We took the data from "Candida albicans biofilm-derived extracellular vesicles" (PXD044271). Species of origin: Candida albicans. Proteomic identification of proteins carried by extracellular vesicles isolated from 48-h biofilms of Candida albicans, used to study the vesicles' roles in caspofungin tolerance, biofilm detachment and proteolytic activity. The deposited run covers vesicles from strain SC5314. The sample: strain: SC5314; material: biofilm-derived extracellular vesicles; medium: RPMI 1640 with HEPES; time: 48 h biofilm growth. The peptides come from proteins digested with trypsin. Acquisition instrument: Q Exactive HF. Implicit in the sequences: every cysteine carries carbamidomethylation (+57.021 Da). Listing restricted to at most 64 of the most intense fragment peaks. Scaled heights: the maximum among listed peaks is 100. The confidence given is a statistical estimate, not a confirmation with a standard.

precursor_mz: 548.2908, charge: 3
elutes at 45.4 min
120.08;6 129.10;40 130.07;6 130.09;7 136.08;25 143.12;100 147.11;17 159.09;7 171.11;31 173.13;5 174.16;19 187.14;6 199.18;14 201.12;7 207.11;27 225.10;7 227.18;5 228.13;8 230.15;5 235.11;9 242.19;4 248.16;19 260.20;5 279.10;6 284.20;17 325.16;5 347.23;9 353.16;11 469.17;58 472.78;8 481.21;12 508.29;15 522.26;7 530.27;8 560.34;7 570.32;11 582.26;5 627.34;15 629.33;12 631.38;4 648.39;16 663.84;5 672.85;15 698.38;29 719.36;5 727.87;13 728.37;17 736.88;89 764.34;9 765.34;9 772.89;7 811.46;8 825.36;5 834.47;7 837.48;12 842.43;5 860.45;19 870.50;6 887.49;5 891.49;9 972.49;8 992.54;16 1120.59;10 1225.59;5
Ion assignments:
147.11  y1 +K
248.16  y2 +T
347.23  y3 +V
648.39  y6 +TSL
834.47  y7 +W
891.49  y8 +G
992.54  y9 +T
1120.59  y10 +Q
629.33  y11^2 +H
672.85  y12^2 +S
736.88  y14^2 +GA
171.11  b2 +GL
228.13  b3 +G
129.10  y1-H2O
130.09  y1-NH3
230.15  y2-H2O
663.84  y12-H2O^2
727.87  y14-H2O^2
143.12  a2
173.13  internal SL-CO
201.12  internal SL
225.10  internal SH
353.16  internal SHQ
159.09  imm(W)
728.37  y14-H2O^2 13C
Interpretation: GLGASHQTGWTSLVTK
Confidence: firm, 99%
Mods: none | Chemical formula: C72H115N21O23 | Theoretical neutral mass: 1641.8475 Da | Precursor error: +1.9 ppm | Share of listed intensity explained: 52% | Backbone bonds with an ion: 12 of 15 | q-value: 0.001 | Source protein: Mannosyl-oligosaccharide glucosidase (CAALFM_C303410CA, Q5AED0) | Residues: 875-890 | Precursor neutral mass: 1641.851 Da